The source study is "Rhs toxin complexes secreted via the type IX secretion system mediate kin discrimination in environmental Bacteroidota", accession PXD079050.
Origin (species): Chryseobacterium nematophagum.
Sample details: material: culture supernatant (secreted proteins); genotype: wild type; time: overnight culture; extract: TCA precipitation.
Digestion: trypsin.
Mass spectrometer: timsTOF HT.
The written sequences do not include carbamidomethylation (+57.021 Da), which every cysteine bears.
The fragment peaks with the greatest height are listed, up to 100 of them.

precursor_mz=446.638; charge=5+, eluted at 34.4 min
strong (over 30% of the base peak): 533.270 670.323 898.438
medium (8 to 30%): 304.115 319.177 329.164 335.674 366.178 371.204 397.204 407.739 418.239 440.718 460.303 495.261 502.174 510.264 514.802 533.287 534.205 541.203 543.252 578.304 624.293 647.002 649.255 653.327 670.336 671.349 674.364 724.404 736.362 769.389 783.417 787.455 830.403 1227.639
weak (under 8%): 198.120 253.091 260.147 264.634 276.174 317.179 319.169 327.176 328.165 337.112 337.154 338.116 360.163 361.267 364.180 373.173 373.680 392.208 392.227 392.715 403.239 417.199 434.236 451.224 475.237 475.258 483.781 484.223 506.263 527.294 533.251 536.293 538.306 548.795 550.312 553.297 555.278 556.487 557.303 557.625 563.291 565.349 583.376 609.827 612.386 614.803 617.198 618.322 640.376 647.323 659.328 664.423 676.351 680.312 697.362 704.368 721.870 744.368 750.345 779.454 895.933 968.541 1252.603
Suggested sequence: FKLGNNLKSESIDIHDVSGR
P(correct): 99%
Theoretical neutral mass: 2228.1549 Da | Backbone bonds with an ion: 10 of 19 | Taxon: Chryseobacterium nematophagum
Fragment annotation: 276.174 (b2) | 304.115 (int. SES) | 319.169 (y3) | 366.178 (int. DIH) | 392.208 (y7 2+) | 417.199 (int. SESI) | 418.239 (y4) | 440.718 (y8-H2O 2+) | 506.263 (y9 2+) | 533.270 (y5) | 557.303 (b10-H2O 2+) | 609.827 (b11 2+) | 670.323 (y6) | 674.364 (b6) | 721.870 (y13 2+) | 769.389 (y14-H2O 2+) | 783.417 (y7) | 787.455 (b7) | 898.438 (y8)